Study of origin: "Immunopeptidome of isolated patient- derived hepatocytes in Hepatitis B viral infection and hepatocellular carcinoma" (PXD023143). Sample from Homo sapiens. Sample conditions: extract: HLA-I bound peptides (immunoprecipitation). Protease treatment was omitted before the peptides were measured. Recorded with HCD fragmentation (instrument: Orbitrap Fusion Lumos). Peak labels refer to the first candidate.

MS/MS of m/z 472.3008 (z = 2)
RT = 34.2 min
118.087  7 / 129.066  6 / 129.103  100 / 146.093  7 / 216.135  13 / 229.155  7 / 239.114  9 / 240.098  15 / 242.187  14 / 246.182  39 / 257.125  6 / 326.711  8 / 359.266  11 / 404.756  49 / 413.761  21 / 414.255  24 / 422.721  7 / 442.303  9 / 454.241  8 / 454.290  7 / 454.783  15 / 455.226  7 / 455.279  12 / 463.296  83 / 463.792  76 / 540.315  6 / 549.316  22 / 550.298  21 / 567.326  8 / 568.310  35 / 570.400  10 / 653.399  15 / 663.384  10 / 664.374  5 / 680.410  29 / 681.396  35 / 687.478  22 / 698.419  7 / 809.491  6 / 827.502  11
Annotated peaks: 118.09 y1 +V, 246.18 y2 +K, 359.27 y3 +L, 687.48 y6 +SKI, 257.13 b2 +QQ, 698.42 b6, 413.76 b7++ +K, 229.16 y2-NH3, 239.11 b2-H2O, 240.10 b2-NH3, 454.24 b4-H2O, 455.23 b4-NH3, 567.33 b5-H2O, 568.31 b5-NH3, 680.41 b6-H2O, 681.40 b6-NH3, 809.49 b7-NH3, 404.76 b7-H2O++, 463.30 prec-H2O++, 463.79 prec-NH3++, 216.14 SK internal, 242.19 KI internal, 442.30 SKIL internal
Ranking:
* QQSKILKV, 99%
Modified residues: none
Chemical formula: C42H78N12O12
Precursor mass error: +0.9 ppm
Matched intensity: 65%
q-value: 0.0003
Measured neutral mass: 942.587 Da
Stretches of unproven order: S3-I5